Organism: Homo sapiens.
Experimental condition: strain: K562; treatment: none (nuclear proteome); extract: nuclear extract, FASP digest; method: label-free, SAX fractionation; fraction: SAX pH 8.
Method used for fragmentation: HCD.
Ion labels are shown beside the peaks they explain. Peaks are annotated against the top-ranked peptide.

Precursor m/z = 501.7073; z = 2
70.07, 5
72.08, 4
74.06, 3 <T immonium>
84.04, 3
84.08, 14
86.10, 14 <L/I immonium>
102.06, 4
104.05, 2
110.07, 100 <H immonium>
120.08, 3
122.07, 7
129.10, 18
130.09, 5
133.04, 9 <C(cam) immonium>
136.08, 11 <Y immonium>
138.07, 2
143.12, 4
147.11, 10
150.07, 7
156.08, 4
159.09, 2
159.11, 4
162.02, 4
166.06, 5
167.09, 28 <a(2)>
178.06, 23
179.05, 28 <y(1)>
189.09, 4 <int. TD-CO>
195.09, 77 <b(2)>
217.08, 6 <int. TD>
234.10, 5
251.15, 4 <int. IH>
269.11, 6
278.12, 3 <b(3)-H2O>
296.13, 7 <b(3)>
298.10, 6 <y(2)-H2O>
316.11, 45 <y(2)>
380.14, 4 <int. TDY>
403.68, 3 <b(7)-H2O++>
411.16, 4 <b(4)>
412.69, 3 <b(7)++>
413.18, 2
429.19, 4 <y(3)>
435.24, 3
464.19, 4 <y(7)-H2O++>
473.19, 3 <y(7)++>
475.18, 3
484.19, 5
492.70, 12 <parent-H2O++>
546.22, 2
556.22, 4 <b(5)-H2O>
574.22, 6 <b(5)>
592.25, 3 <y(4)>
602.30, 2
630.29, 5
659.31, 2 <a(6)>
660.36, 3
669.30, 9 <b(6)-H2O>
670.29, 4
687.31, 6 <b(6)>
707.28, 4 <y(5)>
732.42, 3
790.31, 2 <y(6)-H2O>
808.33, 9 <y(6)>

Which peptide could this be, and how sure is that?
#1 GHTDYIHC[+57.0215]	high, 99%

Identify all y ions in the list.
y1, y2, y3, y4, y5, y6 and y7.